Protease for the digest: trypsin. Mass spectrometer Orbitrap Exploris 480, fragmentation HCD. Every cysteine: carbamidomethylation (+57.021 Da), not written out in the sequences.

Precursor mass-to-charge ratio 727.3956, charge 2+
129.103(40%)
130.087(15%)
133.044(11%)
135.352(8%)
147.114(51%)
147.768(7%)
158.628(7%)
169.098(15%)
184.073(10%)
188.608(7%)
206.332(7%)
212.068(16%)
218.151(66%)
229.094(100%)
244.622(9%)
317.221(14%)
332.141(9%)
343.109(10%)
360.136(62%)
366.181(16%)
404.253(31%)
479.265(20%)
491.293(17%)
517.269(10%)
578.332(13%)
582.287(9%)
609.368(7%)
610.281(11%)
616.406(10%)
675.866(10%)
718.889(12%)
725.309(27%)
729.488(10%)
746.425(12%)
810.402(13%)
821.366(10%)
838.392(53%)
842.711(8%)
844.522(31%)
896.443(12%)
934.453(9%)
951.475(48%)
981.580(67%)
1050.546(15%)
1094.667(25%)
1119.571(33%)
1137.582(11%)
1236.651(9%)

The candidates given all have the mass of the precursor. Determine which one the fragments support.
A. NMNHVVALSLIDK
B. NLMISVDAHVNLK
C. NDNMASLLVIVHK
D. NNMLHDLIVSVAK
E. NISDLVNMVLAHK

Answer: D (NNMLHDLIVSVAK). Looking at matched b and y ions, we get 3 for A, 1 for B, 1 for C, 19 for D and 1 for E.

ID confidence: 99%
Peak assignments: y1 = 147.11; y2 = 218.15; y3 = 317.22; y4 = 404.25; y6 = 616.41; y7 = 729.49; y8 = 844.52; y9 = 981.58; y9(2+) = 491.29; y10 = 1094.67; b2 = 229.09; b3 = 360.14; b5 = 610.28; b6 = 725.31; b7 = 838.39; b8 = 951.48; b9 = 1050.55; b10 = 1137.58; b11 = 1236.65; y1-H2O = 129.10; y1-NH3 = 130.09; b2-NH3 = 212.07; b3-NH3 = 343.11; b7-NH3 = 821.37; b8-NH3 = 934.45; b10-H2O = 1119.57; a3 = 332.14; a5 = 582.29; a7 = 810.40; prec-NH3(2+) = 718.89; internal LHD = 366.18; internal LHDL = 479.27